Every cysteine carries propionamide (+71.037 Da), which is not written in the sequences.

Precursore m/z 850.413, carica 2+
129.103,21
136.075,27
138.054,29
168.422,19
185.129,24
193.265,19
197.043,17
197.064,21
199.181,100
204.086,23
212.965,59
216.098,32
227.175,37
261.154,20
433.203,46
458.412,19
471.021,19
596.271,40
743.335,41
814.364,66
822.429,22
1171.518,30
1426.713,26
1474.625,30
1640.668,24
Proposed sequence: LITNSEEVAFYN(+0.98)GNK
Est. probability: 70%
Next best: LITNSEEVAFYNGN(+0.98)K (confidence 20%)
Protein match: ATP binding cassette subfamily D member 3 (ABCD3, A0A3Q1LG95) | Location: 272-286 | Observed mass: 1698.811 Da
Peaks accounted for (best match):
- 261.154: y(2)+
- 433.203: y(4)+
- 596.271: y(5)+
- 743.335: y(6)+
- 814.364: y(7)+
- 1171.518: y(10)+
- 227.175: b(2)+
- 129.103: y(1)-H2O+
- 199.181: a(2)+
- 216.098: internal TN
- 136.075: imm(Y)

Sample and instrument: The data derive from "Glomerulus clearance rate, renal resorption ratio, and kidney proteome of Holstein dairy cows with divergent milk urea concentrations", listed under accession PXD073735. The sample was taken from Bos taurus. Protein digestion was performed with trypsin. Which instrument? Q Exactive HF.